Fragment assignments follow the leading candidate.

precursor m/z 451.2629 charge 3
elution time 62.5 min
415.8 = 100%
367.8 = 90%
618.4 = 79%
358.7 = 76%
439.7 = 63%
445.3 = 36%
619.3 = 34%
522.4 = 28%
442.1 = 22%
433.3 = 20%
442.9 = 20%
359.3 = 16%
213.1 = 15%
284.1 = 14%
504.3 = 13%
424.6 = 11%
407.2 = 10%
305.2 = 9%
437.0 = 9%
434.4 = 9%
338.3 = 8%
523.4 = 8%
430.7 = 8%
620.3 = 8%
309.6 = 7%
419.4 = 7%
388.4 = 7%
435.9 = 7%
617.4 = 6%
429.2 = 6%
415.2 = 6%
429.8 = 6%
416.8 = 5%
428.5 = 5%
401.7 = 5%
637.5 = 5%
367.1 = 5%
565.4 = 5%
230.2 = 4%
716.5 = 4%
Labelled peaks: 358.7 is b4++ | 367.8 is y4++ | 415.8 is b5++ | 424.6 is y5++ | 433.3 is y1-H2O | 445.3 is prec-H2O+++ | 504.3 is b2 | 522.4 is y2 | 523.4 is y2 isotope | 618.4 is b3 | 619.3 is b3 isotope | 637.5 is y3 | 716.5 is y4-H2O
Best match: (+304.21)-AQNPDAK(+304.21), fairly confident
Mods: a TMTpro tag on the N-terminus and a TMTpro tag on K7
Theoretical neutral mass: 1350.7753 Da
Bond coverage: 4 of 6
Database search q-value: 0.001
From protein: Transcription factor A, mitochondrial (TFAM, Q00059)
Location: 70-76
Species: Homo sapiens
Measured neutral mass: 1350.767 Da
Order taken from the database: A1-Q2, A6-K7

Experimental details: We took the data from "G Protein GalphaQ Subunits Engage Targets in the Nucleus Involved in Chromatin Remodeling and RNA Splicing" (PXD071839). Source organism: Homo sapiens. Digestion was done with trypsin. The mass spectrometer used was Orbitrap Fusion, with CID as the fragmentation method. Fragments were measured at unit resolution, so match them within 0.5 m/z.